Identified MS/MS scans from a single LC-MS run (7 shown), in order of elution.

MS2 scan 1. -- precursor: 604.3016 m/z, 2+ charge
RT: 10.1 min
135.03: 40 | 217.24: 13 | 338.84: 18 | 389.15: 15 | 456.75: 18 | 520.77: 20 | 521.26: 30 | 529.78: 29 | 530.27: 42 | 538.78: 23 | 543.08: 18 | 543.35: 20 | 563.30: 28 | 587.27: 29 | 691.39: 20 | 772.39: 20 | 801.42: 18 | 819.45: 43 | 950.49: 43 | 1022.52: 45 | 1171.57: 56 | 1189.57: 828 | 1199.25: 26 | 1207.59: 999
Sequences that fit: {"QEMQKRKEM": "very likely, 90%"}
Fragment ions:
* 563.30 = y4
* 691.39 = y5
* 819.45 = y6
* 950.49 = y7
* 389.15 = b3
* 529.78 = b8²⁺
* 520.77 = b8-H2O²⁺
* 521.26 = b8-NH3²⁺
* 1207.59 = precursor

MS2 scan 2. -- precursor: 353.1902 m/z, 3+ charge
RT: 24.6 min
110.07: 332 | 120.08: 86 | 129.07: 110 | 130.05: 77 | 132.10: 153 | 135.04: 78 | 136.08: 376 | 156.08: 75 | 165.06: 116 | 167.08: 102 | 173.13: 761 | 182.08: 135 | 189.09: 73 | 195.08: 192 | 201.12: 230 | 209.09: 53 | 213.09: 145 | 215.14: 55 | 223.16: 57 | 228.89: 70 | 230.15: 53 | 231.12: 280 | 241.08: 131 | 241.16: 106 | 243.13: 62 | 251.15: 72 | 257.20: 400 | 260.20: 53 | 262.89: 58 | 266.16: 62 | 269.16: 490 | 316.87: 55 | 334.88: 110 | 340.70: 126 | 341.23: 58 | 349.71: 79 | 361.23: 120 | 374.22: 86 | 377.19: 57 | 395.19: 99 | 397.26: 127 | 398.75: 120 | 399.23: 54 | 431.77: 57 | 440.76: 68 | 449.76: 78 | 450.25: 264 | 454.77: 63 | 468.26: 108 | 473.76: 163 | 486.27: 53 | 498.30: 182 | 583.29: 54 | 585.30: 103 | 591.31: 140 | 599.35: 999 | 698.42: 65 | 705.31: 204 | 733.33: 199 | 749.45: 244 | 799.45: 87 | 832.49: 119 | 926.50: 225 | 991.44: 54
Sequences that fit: {"EETVTTKHI": "near certain, 99%"}
Fragment ions:
* 132.10 = y1
* 269.16 = y2
* 397.26 = y3
* 498.30 = y4
* 599.35 = y5
* 698.42 = y6
* 349.71 = y6²⁺
* 251.15 = y2-H2O
* 241.08 = b2-H2O
* 468.26 = internal TTKH
* 110.07 = imm H

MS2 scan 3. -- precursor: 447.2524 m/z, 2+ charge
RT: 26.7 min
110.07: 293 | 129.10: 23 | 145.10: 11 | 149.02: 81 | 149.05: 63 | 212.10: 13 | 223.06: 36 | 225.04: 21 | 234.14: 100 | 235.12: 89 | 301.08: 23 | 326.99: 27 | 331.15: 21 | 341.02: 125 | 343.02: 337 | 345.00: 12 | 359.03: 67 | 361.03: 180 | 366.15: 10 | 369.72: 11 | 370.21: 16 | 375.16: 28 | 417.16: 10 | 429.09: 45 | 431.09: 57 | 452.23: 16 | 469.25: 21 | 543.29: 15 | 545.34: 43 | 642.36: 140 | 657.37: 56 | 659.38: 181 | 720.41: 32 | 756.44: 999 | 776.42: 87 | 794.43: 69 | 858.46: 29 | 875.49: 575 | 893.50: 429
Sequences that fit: {"HPNTRIGV": "near certain, 99%"}
Fragment ions:
* 545.34 = y5
* 659.38 = y6
* 756.44 = y7
* 235.12 = b2
* 776.42 = b7
* 642.36 = y6-NH3
* 369.72 = y7-H2O²⁺
* 370.21 = y7-NH3²⁺
* 331.15 = b3-H2O
* 893.50 = precursor
* 212.10 = internal PN
* 469.25 = internal PNTR
* 110.07 = imm H

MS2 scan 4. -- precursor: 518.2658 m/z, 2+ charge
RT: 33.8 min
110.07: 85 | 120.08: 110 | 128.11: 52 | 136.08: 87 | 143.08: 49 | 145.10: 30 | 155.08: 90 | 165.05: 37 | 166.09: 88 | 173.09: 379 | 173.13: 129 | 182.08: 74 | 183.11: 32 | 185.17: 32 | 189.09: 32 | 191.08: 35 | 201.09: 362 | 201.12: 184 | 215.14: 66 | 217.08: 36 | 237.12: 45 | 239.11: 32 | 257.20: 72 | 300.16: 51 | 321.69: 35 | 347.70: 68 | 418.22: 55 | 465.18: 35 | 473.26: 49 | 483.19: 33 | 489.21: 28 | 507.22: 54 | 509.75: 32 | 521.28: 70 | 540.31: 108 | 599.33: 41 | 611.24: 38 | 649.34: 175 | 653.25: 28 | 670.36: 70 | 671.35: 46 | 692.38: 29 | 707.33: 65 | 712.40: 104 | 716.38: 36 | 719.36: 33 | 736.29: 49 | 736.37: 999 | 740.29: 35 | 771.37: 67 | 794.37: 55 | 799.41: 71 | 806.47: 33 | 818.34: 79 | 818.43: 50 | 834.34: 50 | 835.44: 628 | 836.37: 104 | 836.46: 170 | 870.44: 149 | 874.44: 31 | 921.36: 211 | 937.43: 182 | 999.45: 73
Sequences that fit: {"AEVSQRQAF": "near certain, 99%"}
Fragment ions:
* 166.09 = y1
* 237.12 = y2
* 521.28 = y4
* 649.34 = y5
* 736.37 = y6
* 835.44 = y7
* 418.22 = y7²⁺
* 201.09 = b2
* 300.16 = b3
* 671.35 = b6
* 799.41 = b7
* 870.44 = b8
* 173.09 = a2
* 509.75 = precursor-NH3²⁺
* 120.08 = imm F

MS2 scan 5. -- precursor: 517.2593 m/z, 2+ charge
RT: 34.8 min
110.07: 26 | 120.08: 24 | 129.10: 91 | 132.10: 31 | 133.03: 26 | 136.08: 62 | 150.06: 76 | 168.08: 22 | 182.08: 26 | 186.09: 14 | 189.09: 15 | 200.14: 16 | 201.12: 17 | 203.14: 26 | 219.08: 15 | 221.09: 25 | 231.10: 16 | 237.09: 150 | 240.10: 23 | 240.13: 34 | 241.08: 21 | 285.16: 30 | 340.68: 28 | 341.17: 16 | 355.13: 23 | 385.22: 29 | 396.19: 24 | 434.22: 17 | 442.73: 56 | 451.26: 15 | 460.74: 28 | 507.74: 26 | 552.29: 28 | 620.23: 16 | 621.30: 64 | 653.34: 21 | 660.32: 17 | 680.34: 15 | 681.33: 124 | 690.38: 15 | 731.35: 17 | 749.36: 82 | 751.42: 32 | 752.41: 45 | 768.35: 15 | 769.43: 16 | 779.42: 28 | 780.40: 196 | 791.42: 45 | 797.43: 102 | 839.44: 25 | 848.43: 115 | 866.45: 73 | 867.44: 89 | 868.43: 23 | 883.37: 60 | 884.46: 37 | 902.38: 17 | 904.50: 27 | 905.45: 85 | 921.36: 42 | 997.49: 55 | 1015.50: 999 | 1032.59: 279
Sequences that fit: {"QGVQREVSM": "near certain, 99%"}
Fragment ions:
* 150.06 = y1
* 237.09 = y2
* 621.30 = y5
* 749.36 = y6
* 848.43 = y7
* 905.45 = y8
* 186.09 = b2
* 285.16 = b3
* 797.43 = b7
* 884.46 = b8
* 442.73 = b8²⁺
* 219.08 = y2-H2O
* 731.35 = y6-H2O
* 168.08 = b2-H2O
* 396.19 = b4-NH3
* 552.29 = b5-NH3
* 680.34 = b6-H2O
* 681.33 = b6-NH3
* 340.68 = b6-H2O²⁺
* 341.17 = b6-NH3²⁺
* 779.42 = b7-H2O
* 780.40 = b7-NH3
* 866.45 = b8-H2O
* 867.44 = b8-NH3
* 434.22 = b8-NH3²⁺
* 769.43 = a7
* 385.22 = internal REV

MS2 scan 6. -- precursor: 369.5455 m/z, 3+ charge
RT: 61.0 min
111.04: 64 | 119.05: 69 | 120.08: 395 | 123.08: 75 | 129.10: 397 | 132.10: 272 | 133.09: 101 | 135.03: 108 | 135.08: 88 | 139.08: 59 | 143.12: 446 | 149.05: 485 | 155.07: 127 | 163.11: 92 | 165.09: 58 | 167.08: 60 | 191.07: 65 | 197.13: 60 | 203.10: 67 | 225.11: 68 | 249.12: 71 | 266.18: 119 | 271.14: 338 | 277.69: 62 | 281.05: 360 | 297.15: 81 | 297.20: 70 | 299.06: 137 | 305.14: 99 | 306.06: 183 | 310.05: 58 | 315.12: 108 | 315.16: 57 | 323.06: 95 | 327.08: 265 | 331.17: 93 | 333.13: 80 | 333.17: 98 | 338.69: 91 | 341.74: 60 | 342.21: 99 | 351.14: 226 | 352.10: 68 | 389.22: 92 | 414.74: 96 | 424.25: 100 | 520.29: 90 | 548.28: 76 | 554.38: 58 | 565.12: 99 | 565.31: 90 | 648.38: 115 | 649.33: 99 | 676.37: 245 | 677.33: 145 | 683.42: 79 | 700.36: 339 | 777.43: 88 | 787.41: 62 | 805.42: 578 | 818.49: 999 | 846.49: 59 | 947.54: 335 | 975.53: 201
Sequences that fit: {"GLKVREYEL": "very likely, 90%"}
Fragment ions:
* 132.10 = y1
* 554.38 = b5
* 277.69 = b5²⁺
* 683.42 = b6
* 342.21 = b6²⁺
* 846.49 = b7
* 975.53 = b8
* 414.74 = b7-H2O²⁺
* 143.12 = a2
* 818.49 = a7
* 947.54 = a8

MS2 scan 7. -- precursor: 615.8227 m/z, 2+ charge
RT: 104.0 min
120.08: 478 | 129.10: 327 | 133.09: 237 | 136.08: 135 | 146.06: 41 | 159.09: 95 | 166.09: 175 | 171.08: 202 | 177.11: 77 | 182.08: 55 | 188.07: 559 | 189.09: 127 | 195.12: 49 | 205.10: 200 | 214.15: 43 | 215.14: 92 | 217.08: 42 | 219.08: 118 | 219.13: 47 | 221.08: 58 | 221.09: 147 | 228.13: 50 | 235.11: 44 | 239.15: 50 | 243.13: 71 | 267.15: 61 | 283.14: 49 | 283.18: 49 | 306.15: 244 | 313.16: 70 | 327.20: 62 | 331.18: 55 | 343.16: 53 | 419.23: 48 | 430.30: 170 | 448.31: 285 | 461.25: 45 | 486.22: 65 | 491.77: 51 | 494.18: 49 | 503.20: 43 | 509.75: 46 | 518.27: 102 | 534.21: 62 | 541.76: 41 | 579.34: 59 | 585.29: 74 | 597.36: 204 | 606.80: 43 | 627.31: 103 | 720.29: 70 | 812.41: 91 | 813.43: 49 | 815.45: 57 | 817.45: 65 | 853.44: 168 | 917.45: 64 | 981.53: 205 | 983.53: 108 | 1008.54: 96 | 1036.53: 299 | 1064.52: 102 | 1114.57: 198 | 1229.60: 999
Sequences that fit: {"IENEVVQITW": "very likely, 90%"}
Fragment ions:
* 205.10 = y1
* 306.15 = y2
* 419.23 = y3
* 243.13 = b2
* 486.22 = b4
* 585.29 = b5
* 812.41 = b7
* 1008.54 = b9-H2O
* 215.14 = a2
* 159.09 = imm W

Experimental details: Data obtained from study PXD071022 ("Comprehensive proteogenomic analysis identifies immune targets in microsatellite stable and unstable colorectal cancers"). The sample originates from Homo sapiens. The sample: material: primary tumor tissue (colon); clinical group: colorectal signet ring cell carcinoma; extract: HLA class I peptides (W6/32 immunoprecipitation). The spectra come from peptides that were not subjected to protease digestion. Acquired on Orbitrap Ascend.